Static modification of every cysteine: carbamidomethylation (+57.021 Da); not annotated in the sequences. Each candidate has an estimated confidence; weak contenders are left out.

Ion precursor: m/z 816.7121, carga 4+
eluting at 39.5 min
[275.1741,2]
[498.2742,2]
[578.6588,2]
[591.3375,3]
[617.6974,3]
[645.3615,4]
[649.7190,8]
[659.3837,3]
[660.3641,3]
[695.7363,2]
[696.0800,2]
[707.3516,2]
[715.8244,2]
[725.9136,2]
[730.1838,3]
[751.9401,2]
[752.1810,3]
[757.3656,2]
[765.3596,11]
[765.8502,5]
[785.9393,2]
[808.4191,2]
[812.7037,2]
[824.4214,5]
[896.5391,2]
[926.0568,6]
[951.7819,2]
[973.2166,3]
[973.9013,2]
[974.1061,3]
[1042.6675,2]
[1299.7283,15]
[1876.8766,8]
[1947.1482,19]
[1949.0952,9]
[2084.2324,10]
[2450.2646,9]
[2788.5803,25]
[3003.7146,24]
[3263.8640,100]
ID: FISKPNEVHKHPPAVYLLPPAREQLNLR (60%); else something else (40%)
Precursor neutral mass: 3262.819 Da
Labelled peaks: 645.3615 -> y11-NH3++, 649.7190 -> y17+++, 1947.1482 -> y17+, 2788.5803 -> y24+, 3003.7146 -> y26+

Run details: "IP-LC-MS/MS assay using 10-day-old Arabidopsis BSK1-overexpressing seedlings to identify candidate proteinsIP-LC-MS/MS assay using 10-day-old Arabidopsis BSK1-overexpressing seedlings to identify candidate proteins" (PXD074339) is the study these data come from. The sample was sourced from Arabidopsis thaliana. Sample details: material: seedlings; time: 10 days; extract: anti-GFP immunoprecipitation. Protease: trypsin. Instrument used: timsTOF Pro. Fragmentation used: CID.